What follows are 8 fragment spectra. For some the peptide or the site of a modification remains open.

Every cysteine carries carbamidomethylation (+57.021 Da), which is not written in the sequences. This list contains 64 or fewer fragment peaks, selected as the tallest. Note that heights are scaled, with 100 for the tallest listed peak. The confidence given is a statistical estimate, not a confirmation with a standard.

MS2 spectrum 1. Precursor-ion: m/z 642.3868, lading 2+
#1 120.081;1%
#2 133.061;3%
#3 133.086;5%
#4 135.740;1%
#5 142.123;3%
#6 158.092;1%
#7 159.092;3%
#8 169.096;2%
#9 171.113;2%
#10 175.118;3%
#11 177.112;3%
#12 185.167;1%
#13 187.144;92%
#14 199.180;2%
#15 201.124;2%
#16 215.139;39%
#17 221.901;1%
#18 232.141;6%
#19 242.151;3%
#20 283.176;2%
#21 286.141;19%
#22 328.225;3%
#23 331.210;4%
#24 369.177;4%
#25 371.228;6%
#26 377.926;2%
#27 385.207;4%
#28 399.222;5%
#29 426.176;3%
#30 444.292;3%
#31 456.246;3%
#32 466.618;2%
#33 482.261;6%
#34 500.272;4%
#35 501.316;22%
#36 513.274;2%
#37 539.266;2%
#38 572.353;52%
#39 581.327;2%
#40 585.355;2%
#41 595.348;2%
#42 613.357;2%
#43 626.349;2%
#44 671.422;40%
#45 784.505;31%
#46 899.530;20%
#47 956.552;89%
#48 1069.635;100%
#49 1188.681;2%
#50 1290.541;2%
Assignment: TIIGDLVAGLVGR
Chance of being right: 99%
Elemental formula: C57H102N16O17; Precursor mass error: -1.4 ppm; Observed mass: 1282.759 Da; Order taken from the database: T1-I2
Ions assigned:
175.118 y1
232.141 y2
331.210 y3
444.292 y4
501.316 y5
572.353 y6
671.422 y7
784.505 y8
899.530 y9
956.552 y10
1069.635 y11
215.139 b2
328.225 b3
500.272 b5
613.357 b6
158.092 y1-NH3
482.261 b5-H2O
595.348 b6-H2O
187.144 a2
171.113 IG internal
242.151 AGL internal
286.141 IGD internal
385.207 GDLV internal
399.222 IIGD internal

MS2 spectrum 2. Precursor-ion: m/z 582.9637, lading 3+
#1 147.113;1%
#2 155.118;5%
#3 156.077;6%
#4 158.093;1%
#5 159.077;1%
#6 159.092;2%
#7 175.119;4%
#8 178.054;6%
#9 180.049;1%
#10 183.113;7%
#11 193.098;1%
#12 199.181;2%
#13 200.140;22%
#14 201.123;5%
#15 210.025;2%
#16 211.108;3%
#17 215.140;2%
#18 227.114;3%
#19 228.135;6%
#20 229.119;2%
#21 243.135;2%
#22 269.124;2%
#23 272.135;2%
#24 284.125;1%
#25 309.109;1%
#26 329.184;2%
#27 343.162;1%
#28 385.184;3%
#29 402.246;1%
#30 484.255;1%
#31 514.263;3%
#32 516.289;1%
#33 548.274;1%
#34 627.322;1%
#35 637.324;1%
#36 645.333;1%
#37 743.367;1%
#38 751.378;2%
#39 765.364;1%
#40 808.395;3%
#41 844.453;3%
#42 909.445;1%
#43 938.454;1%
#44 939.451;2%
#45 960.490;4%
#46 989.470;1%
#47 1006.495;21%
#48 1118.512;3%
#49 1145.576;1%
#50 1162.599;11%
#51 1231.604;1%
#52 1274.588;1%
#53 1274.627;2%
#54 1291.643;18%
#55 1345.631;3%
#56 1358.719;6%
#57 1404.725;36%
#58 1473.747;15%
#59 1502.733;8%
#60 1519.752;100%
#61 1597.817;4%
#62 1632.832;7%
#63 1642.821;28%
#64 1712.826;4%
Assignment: NLDIERPTYT(fo)NLNR
Chance of being right: 90%
Elemental formula: C74H119N23O26; Precursor mass error: -0.2 ppm; Observed mass: 1745.869 Da; Order taken from the database: L12-N13
Ions assigned:
175.119 y1
402.246 y3
516.289 y4
645.333 y5
808.395 y6
909.445 y7
1006.495 y8
1162.599 y9
1291.643 y10
1404.725 y11
1519.752 y12
1632.832 y13
228.135 b2
343.162 b3
1231.604 b10
1345.631 b11
158.093 y1-NH3
272.135 y2-NH3
627.322 y5-H2O
989.470 y8-NH3
1145.576 y9-NH3
637.324 y10-H2O++
1502.733 y12-NH3
751.378 y12-H2O++
211.108 b2-NH3
200.140 a2
201.123 LD-CO internal
215.140 IE-CO internal
229.119 LD internal
243.135 IE internal
484.255 ERPT internal
514.263 DIER internal

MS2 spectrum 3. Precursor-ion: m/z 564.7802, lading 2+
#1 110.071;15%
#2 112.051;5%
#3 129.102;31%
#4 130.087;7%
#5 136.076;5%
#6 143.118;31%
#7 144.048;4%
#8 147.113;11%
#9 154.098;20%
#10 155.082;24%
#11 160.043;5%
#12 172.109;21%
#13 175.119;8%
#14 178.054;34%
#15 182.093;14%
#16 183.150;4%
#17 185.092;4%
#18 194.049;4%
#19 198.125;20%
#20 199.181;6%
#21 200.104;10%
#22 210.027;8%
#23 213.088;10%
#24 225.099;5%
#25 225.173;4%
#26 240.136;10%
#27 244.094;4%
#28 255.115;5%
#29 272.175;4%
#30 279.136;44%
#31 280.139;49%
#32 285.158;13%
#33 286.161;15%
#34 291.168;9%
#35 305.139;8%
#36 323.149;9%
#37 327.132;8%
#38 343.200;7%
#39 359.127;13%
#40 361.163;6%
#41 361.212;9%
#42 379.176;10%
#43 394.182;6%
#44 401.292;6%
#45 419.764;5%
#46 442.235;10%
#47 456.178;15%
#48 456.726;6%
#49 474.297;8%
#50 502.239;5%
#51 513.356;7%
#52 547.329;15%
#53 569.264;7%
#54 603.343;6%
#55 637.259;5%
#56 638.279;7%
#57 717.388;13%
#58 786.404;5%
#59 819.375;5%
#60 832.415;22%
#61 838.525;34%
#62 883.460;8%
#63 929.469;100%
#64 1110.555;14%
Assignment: QAPDNEIS(fo)VK
Chance of being right: 90%
Elemental formula: C47H77N13O19; Precursor mass error: -0.0 ppm; Observed mass: 1127.546 Da; Order taken from the database: Q1-A2, S8-V9
Ions assigned:
147.113 y1
361.212 y3
474.297 y4
603.343 y5
717.388 y6
832.415 y7
929.469 y8
200.104 b2
129.102 y1-H2O
130.087 y1-NH3
343.200 y3-H2O
456.726 y8-NH3++
182.093 b2-H2O
637.259 b6-H2O
172.109 a2
327.132 PDN internal
359.127 DNE internal
456.178 PDNE internal
569.264 PDNEI internal

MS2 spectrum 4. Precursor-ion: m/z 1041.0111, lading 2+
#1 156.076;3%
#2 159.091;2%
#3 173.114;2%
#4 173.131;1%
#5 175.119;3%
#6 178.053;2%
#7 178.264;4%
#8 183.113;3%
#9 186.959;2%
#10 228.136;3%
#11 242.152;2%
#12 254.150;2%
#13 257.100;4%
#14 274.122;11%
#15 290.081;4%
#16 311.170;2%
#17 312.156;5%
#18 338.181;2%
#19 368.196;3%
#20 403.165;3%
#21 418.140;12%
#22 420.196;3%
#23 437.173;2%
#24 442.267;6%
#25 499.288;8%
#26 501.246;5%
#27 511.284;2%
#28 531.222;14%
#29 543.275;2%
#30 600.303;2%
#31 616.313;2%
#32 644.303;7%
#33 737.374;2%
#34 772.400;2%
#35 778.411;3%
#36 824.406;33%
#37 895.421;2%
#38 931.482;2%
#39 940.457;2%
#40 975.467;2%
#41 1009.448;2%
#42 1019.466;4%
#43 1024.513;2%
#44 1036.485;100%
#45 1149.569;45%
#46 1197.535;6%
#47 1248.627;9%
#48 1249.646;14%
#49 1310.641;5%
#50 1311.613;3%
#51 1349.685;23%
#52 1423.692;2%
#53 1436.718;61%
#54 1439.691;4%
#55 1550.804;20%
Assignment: LCEQLSTVIPDSHVYYR selected as M+1
Chance of being right: 99%
Elemental formula: C92H142N24O29S; Observed mass: 2080.008 Da (M+1 peak); Order taken from the database: L1-C2, P10-D11, H13-V14
Ions assigned:
175.119 y1
338.181 y2
501.246 y3
737.374 y5
824.406 y6
1036.485 y8
1149.569 y9
1248.627 y10
1349.685 y11
1436.718 y12
274.122 b2
403.165 b3
531.222 b4
644.303 b5
1019.466 y8-NH3
616.313 y10-NH3++
242.152 QL internal
290.081 CE internal
418.140 CEQ internal

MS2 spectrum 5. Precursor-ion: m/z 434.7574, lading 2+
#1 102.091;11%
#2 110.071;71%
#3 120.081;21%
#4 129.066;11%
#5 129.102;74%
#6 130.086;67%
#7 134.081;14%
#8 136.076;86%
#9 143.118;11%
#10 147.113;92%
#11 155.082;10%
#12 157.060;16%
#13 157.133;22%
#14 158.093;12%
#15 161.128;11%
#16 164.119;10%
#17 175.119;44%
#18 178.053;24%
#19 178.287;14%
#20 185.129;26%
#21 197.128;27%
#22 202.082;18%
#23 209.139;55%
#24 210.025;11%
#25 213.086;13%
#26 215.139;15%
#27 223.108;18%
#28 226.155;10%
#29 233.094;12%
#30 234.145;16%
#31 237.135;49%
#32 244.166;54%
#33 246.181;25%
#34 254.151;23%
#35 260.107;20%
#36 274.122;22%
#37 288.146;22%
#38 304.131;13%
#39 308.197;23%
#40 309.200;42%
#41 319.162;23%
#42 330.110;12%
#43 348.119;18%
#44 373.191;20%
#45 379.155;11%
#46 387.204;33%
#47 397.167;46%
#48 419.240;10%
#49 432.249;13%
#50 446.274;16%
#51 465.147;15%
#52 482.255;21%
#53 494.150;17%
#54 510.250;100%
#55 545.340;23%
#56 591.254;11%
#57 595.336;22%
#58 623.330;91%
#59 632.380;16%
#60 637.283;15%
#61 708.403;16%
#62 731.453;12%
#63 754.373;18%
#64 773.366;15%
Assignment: HVCLLVK
Chance of being right: 99%
Elemental formula: C39H69N11O9S; Precursor mass error: +0.2 ppm; Observed mass: 867.500 Da; Order taken from the database: none
Ions assigned:
147.113 y1
246.181 y2
632.380 y5
731.453 y6
237.135 b2
397.167 b3
510.250 b4
623.330 b5
129.102 y1-H2O
130.086 y1-NH3
379.155 b3-H2O
209.139 a2
482.255 a4
595.336 a5
373.191 VCL internal
387.204 CLL internal
110.071 imm. H

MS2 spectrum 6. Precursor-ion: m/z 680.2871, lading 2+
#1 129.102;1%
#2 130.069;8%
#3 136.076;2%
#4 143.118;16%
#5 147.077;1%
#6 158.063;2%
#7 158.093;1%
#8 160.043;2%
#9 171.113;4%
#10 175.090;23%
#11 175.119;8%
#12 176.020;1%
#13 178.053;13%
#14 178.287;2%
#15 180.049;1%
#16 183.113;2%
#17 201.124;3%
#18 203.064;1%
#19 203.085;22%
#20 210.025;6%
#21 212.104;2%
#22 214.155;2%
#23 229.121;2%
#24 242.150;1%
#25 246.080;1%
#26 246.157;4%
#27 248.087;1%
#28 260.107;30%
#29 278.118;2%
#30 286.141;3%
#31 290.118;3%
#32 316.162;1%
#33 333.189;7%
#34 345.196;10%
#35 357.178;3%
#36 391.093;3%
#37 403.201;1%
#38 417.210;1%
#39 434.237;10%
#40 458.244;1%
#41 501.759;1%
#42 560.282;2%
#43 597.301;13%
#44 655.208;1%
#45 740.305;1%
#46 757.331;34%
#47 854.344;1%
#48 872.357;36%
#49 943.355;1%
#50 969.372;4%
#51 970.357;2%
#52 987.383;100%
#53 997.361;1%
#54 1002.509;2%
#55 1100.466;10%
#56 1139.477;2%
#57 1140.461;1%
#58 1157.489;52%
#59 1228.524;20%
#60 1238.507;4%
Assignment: MAGIDDCYTSAR
Chance of being right: 99%
Elemental formula: C54H86N16O21S2; Precursor mass error: +0.1 ppm; Observed mass: 1358.560 Da; Order taken from the database: none
Ions assigned:
175.119 y1
246.157 y2
333.189 y3
434.237 y4
597.301 y5
757.331 y6
872.357 y7
987.383 y8
1100.466 y9
1157.489 y10
1228.524 y11
203.085 b2
260.107 b3
158.093 y1-NH3
316.162 y3-NH3
417.210 y4-NH3
740.305 y6-NH3
854.344 y7-H2O
969.372 y8-H2O
970.357 y8-NH3
1139.477 y10-H2O
1140.461 y10-NH3
175.090 a2
143.118 GI-CO internal
171.113 GI internal
201.124 ID-CO internal
229.121 ID internal
242.150 AGI internal
286.141 GID internal
357.178 AGID internal
391.093 DDC internal
136.076 imm. Y

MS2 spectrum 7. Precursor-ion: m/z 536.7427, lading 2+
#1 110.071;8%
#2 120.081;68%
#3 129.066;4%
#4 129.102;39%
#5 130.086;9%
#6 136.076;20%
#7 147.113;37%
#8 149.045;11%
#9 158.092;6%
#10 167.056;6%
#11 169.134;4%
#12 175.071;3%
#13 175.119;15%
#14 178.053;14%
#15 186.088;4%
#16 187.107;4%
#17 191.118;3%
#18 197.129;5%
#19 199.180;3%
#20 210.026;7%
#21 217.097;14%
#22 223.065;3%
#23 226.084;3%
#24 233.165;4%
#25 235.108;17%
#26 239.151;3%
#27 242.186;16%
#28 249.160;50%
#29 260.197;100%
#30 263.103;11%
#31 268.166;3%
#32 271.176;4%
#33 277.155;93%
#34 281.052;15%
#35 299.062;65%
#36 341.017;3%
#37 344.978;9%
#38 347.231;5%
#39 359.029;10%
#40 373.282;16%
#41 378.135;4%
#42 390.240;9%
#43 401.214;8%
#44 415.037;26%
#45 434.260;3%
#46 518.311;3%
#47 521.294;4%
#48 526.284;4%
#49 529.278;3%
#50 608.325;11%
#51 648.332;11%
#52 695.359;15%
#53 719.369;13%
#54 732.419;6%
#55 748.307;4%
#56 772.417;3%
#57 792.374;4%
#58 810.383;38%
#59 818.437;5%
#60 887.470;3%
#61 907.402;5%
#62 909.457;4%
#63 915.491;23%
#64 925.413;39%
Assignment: FDDSSSSSLK
Chance of being right: 99%
Elemental formula: C44H69N11O20; Precursor mass error: -1.1 ppm; Observed mass: 1071.471 Da; Order taken from the database: none
Ions assigned:
147.113 y1
260.197 y2
347.231 y3
434.260 y4
521.294 y5
608.325 y6
695.359 y7
810.383 y8
925.413 y9
263.103 b2
378.135 b3
129.102 y1-H2O
130.086 y1-NH3
242.186 y2-H2O
792.374 y8-H2O
907.402 y9-H2O
235.108 a2
120.081 imm. F

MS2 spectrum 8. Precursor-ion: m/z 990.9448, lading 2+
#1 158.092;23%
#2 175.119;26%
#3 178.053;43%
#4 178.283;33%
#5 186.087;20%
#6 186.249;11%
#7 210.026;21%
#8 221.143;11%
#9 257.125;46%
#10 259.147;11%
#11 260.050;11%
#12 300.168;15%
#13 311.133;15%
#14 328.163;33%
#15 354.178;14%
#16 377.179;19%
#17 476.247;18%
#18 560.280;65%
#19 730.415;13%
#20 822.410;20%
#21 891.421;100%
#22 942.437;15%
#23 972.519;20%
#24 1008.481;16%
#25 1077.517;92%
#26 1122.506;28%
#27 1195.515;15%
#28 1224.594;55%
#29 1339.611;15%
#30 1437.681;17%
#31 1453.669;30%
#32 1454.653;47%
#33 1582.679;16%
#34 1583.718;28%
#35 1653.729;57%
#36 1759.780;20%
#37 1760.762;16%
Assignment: AANAAENDFSVSQAEVS(fo)SR
Chance of being right: 45%
Competing matches: AANAAENDFSVSQAEVSS(fo)R - 45%
Positional isomers that this scan does not fully resolve.
Observed mass: 1979.875 Da
Ions assigned, taking the likeliest candidate:
175.119 y1
377.179 y3
476.247 y4
891.421 y8
1077.517 y10
1224.594 y11
1339.611 y12
1453.669 y13
1582.679 y14
1653.729 y15
257.125 b3
328.163 b4
158.092 y1-NH3
311.133 b4-NH3
300.168 a4
186.087 AN internal

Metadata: The analysed material came from Mus musculus. enzyme=trypsin. Analysis was carried out on Orbitrap Fusion Lumos. Fragments with a clear isotope pattern were recalculated as singly charged ions.